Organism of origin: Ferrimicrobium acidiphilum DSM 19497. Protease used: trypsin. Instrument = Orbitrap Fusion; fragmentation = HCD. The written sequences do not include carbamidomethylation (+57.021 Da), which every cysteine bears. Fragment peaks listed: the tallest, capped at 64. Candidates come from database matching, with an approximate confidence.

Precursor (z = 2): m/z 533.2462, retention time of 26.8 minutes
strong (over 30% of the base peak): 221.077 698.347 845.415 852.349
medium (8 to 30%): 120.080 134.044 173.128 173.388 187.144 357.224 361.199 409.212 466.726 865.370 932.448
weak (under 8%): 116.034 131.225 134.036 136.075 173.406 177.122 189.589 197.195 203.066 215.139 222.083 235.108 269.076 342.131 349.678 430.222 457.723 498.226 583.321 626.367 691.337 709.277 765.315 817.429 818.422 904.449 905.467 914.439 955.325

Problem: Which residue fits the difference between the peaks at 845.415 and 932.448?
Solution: For a gap of 87.033, the match is serine (S), with residue mass 87.032.

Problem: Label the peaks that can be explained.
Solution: 134.044 (y_1) | 221.077 (y_2) | 865.370 (y_7) | 357.224 (b_3) | 583.321 (b_5) | 698.347 (b_6) | 349.678 (b_6++) | 845.415 (b_7) | 932.448 (b_8) | 466.726 (b_8++) | 116.034 (y_1-H2O) | 203.066 (y_2-H2O) | 914.439 (b_8-H2O) | 457.723 (b_8-H2O++) | 173.128 (a_2) | 904.449 (a_8) | 235.108 (FS internal) | 342.131 (PED internal) | 120.080 (immonium F)

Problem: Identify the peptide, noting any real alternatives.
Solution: SIRPEDFSD
Probability correct: 0.99

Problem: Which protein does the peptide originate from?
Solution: BFN domain-containing protein (FEAC_03450, A0A0D8FXH5), residues 159 to 167.

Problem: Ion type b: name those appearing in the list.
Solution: b3, b5, b6, b7 and b8.